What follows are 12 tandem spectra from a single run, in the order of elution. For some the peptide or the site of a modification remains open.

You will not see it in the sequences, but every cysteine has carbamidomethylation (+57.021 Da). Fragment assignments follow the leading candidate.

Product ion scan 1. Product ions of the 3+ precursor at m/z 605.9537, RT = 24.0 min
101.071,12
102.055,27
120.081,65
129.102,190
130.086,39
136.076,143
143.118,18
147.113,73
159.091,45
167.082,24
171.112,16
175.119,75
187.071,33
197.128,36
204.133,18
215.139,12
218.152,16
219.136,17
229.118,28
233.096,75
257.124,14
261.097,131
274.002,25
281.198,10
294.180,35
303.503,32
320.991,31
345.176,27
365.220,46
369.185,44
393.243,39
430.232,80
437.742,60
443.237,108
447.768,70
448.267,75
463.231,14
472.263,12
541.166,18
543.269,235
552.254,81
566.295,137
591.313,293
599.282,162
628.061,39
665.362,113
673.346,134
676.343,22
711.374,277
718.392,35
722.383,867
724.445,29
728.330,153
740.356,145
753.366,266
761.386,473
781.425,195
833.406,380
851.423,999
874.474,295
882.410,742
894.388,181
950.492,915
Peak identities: none made
Proposed peptide: unidentified

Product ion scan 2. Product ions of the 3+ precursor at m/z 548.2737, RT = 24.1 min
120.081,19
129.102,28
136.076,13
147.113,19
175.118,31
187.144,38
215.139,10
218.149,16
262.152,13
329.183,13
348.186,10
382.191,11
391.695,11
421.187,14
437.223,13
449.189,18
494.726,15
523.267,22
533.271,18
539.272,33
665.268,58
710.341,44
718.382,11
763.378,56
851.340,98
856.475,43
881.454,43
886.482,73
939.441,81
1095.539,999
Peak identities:
  1095.539 b9
  763.378 y6
  539.272 b9-H2O^2
  129.102 y1-H2O
  147.113 y1
  120.081 Imm-F
  136.076 Imm-Y
  382.191 y6^2
Proposed peptide: VTKMCLFNTHYTK
Assignment confidence: 0.30

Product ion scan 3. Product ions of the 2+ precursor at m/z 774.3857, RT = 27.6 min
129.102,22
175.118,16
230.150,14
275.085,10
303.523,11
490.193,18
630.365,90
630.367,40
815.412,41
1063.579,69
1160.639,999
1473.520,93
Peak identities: none made
Proposed peptide: none found

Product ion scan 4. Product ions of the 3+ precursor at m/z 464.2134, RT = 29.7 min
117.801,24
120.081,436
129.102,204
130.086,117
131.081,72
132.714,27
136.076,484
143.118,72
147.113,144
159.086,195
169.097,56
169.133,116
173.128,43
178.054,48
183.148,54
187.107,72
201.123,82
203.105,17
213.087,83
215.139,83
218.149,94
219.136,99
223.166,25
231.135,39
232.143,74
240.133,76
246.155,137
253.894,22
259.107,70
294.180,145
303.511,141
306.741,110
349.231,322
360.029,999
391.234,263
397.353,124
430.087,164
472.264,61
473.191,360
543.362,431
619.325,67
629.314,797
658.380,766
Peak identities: none made
Proposed peptide: no reliable match

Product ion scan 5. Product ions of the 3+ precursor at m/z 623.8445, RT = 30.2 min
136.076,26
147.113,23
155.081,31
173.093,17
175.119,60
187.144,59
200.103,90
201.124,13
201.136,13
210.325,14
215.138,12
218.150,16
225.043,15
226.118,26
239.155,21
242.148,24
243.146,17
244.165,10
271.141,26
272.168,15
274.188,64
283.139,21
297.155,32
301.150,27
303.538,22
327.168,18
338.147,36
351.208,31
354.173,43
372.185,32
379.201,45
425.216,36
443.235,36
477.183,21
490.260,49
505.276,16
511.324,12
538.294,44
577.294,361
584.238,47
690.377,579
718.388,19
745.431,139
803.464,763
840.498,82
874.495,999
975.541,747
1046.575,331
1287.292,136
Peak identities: none made
Proposed peptide: not identified
Seems to contain ions of: GAAATALLSSEVR, 2+, precursor 623.34. Ions: y1 175.119, b3 200.103, b4 271.141, y2 274.188, b5 372.185, y4 490.260, y5 577.294, y6 690.377, y7 803.464, y8 874.495, y9 975.541

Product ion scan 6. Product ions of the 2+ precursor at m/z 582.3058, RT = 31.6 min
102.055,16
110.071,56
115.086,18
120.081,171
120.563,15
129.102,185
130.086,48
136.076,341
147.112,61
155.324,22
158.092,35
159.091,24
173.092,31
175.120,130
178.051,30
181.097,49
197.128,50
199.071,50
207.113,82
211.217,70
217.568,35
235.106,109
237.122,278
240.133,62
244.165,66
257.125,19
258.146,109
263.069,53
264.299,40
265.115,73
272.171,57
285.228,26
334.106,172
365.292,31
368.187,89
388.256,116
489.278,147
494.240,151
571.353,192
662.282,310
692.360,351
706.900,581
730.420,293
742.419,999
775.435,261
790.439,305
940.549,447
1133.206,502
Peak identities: none made
Proposed peptide: no reliable match

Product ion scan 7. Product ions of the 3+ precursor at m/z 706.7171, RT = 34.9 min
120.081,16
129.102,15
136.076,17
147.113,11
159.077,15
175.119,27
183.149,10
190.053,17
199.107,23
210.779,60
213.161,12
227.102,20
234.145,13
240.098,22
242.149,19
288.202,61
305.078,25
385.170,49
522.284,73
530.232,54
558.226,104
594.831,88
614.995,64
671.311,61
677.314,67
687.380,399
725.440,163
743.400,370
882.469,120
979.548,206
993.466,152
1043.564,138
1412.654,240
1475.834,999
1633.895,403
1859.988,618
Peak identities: none made
Proposed peptide: unassigned

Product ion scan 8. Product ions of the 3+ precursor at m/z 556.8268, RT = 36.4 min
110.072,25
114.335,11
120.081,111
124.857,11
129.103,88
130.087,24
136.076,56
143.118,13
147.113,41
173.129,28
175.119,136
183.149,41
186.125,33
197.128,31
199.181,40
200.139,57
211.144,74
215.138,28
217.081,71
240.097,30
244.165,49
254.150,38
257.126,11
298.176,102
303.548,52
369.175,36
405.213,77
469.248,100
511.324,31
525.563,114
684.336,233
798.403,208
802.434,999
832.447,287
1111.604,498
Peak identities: none made
Proposed peptide: not identified

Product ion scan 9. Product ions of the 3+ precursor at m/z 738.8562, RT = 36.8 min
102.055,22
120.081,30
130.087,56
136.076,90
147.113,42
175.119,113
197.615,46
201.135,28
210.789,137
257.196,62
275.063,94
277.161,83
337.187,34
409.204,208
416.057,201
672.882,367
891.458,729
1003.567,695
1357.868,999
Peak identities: none made
Proposed peptide: none found

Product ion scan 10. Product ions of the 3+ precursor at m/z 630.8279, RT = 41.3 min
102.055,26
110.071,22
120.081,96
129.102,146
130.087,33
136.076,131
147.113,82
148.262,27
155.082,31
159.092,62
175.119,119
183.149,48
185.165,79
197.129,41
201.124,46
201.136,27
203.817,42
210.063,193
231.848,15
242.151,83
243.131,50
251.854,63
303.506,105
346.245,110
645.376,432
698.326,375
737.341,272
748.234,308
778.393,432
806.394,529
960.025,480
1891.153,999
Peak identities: none made
Proposed peptide: no peptide assigned

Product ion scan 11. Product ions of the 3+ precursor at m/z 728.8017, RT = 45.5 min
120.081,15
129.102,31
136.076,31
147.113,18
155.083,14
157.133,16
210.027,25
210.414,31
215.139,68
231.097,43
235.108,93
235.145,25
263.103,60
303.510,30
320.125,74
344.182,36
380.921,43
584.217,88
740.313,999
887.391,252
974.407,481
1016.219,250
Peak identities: none made
Proposed peptide: no confident match

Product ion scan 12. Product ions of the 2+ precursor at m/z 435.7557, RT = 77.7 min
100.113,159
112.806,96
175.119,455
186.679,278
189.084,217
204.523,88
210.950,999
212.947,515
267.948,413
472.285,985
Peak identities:
  472.285 y4
  175.119 y1
  189.084 b2
Proposed peptide: STPLTVPR
Assignment confidence: 0.45

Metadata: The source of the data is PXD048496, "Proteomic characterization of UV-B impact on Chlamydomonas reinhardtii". The biological material was derived from Chlamydomonas reinhardtii. Experimental condition: material: cells, membrane-enriched pellet; treatment: control (UV-B blocked); time: 16 h; medium: High Salt Medium. Digestion of the proteins employed trypsin. Acquired on Q Exactive HF.